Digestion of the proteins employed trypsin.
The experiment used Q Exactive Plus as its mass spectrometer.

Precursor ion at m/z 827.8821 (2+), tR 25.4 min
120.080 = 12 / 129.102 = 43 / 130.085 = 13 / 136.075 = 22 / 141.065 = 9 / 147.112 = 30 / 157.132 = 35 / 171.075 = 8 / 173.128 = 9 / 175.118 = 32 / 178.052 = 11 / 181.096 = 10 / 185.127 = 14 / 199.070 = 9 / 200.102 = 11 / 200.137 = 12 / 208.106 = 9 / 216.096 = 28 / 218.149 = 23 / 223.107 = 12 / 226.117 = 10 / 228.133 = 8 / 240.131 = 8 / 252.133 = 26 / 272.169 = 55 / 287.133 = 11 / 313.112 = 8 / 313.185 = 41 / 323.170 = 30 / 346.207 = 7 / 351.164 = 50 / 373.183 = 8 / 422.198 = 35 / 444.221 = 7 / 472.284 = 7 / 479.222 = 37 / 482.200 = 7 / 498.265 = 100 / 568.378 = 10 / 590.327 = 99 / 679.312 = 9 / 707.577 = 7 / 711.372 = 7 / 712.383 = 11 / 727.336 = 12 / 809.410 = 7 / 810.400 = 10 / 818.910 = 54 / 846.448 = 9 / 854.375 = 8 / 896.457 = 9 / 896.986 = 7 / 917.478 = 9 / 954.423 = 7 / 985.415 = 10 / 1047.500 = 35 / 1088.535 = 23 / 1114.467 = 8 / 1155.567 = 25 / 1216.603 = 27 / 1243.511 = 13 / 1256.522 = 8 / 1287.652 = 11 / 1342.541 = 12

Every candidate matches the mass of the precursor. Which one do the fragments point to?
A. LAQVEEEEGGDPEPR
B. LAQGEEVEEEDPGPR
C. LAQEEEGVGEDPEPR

Best fit: A

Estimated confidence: firm, 99%
Peak annotations:
* 157.132 = a2
* 175.118 = y1
* 185.127 = b2
* 272.169 = y2
* 313.185 = b3
* 498.265 = y4
* 727.336 = y7
* 985.415 = y9
* 1114.467 = y10
* 1243.511 = y11